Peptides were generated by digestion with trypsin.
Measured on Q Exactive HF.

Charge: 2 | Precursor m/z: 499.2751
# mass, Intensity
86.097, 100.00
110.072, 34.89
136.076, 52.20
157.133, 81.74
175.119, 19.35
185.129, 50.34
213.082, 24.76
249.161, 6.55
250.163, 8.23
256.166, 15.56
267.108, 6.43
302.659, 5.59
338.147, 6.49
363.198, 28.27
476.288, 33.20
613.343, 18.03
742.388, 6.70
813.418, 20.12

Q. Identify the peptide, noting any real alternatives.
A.
#1 ALAEHLSTR 99%

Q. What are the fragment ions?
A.
mz,ion
86.097,immonium L/I
110.072,immonium H
157.133,a2
175.119,y1
185.129,b2
256.166,b3
267.108,int(EH)
338.147,int(AEH)
363.198,y3
476.288,y4
613.343,y5
742.388,y6
813.418,y7

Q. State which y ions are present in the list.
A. y1, y3, y4, y5, y6 and y7.

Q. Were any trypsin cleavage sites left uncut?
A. No.

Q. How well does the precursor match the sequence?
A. The calculated m/z comes out at 499.2749, for an error of +0.4 ppm.